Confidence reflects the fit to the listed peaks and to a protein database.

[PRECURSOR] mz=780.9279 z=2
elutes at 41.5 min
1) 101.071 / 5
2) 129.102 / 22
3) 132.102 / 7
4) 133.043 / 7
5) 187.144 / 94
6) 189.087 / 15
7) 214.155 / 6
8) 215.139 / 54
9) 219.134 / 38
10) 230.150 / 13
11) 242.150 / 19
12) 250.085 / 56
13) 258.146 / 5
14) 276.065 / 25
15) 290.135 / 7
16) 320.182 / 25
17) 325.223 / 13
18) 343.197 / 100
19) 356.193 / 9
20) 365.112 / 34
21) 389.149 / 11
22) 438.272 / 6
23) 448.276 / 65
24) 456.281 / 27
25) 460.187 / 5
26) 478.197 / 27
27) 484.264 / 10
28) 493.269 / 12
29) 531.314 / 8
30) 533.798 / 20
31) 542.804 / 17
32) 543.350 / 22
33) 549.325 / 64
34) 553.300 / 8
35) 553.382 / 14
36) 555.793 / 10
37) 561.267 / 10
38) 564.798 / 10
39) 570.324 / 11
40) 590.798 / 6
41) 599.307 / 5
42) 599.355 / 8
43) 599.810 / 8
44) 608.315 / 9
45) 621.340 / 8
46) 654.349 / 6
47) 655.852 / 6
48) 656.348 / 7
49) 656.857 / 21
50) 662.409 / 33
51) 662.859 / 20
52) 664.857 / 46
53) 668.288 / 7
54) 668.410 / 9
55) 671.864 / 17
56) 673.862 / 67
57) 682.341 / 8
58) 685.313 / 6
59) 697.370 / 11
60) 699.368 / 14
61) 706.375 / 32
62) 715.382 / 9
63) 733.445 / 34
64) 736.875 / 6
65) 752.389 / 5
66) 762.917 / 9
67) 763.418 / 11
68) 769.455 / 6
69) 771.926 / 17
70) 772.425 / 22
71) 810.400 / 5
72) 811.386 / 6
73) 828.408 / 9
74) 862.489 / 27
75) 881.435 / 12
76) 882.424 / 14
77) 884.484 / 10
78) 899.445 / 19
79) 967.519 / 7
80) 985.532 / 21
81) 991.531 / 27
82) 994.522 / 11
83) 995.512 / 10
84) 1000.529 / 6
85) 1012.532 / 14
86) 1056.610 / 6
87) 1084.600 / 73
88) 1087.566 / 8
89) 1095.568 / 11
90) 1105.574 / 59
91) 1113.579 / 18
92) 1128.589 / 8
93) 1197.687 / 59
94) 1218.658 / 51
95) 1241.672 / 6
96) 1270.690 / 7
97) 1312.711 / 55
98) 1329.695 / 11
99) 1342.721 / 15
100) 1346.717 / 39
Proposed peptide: TIQLNEEALTKTSI (99%)
PTMs: none | Chemical formula: C67H117N17O25 | Calculated monoisotopic mass: 1559.8407 Da | Error: +0.4 ppm | Cleavages seen: 12 of 13 | Neutral mass: 1559.841 Da | Residues the ladder does not order: T1-I2
Ions assigned: 132.102 -> y1, 219.134 -> y2, 320.182 -> y3, 448.276 -> y4, 549.325 -> y5, 662.409 -> y6, 733.445 -> y7, 862.489 -> y8, 991.531 -> y9, 1105.574 -> y10, 1218.658 -> y11, 1346.717 -> y12, 673.862 -> y12(2+), 215.139 -> b2, 343.197 -> b3, 456.281 -> b4, 570.324 -> b5, 699.368 -> b6, 828.408 -> b7, 899.445 -> b8, 1012.532 -> b9, 1113.579 -> b10, 1241.672 -> b11, 621.340 -> b11(2+), 1342.721 -> b12, 671.864 -> b12(2+), 715.382 -> b13(2+), 531.314 -> y5-18, 1087.566 -> y10-18, 1329.695 -> y12-17, 664.857 -> y12-18(2+), 438.272 -> b4-18, 682.341 -> b6-17, 810.400 -> b7-18, 811.386 -> b7-17, 881.435 -> b8-18, 882.424 -> b8-17, 994.522 -> b9-18, 995.512 -> b9-17, 1095.568 -> b10-18, 662.859 -> b12-18(2+), 706.375 -> b13-18(2+), 187.144 -> a2, 771.926 -> p-18(2+), 189.087 -> internal-TS, 214.155 -> internal-IQ-28, 230.150 -> internal-TK, 242.150 -> internal-IQ, 356.193 -> internal-QLN, 101.071 -> imm. Q, 772.425 -> p-18(2+) M+1

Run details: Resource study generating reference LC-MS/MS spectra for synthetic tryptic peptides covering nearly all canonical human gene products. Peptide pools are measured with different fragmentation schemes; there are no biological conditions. Experimental condition: run type: standard. How were the ions fragmented? By HCD. The sample consists of synthetic peptides.